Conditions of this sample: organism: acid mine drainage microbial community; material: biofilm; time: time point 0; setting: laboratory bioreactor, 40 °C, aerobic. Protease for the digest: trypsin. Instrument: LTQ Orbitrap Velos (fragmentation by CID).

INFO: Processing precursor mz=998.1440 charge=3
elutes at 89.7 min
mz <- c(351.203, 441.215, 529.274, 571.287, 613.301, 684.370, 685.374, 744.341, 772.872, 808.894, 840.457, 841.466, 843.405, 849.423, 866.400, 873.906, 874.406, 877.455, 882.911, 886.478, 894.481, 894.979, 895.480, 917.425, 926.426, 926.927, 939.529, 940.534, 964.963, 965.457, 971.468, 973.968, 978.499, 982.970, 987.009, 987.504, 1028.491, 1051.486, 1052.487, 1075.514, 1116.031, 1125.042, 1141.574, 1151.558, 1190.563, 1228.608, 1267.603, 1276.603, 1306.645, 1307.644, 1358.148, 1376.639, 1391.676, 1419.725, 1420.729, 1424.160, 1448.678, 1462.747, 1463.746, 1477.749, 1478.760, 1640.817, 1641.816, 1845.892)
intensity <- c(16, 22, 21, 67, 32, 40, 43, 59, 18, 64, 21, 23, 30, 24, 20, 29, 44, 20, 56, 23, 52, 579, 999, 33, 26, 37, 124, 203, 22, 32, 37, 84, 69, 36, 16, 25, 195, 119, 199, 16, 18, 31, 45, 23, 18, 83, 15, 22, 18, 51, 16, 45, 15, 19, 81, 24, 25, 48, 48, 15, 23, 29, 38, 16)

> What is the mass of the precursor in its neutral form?
2991.410 Da, where the mass equals 3 times (m/z − 1.00728).

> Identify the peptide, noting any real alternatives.
LSSGYRVNTPADDPAGYSIGQVMTAYMK (99%)

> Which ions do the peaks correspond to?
{"y3 +YMK": 441.215, "y5 +TA": 613.301, "y6 +M": 744.341, "y7 +V": 843.405, "y8 +Q": 971.468, "y9 +G": 1028.491, "y10 +I": 1141.574, "y10²⁺": 571.287, "y11 +S": 1228.608, "y12 +Y": 1391.676, "y13 +G": 1448.678, "y15²⁺ +PA": 808.894, "y16²⁺ +D": 866.400, "b8": 877.455, "b9 +T": 978.499, "b13": 1376.639, "b15²⁺ +PA": 772.872, "b17²⁺ +GY": 882.911, "b18²⁺ +S": 926.426, "b19²⁺ +I": 982.970, "b21²⁺ +GQ": 1075.514, "b22²⁺ +V": 1125.042, "b23²⁺ +M": 1190.563, "b25²⁺ +TA": 1276.603, "b26²⁺ +Y": 1358.148, "b10-H2O²⁺": 529.274, "b17-H2O²⁺": 873.906, "b17-NH3²⁺": 874.406, "b18-H2O²⁺": 917.425, "b19-H2O²⁺": 973.968, "b22-H2O²⁺": 1116.031, "b25-H2O²⁺": 1267.603, "b18²⁺ iso1": 926.927}

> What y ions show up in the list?
y3, y5, y6, y7, y8, y9, y10, y11, y12, y13, y15 and y16.

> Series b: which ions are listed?
b8, b9, b13, b15, b17, b18, b19, b21, b22, b23, b25 and b26.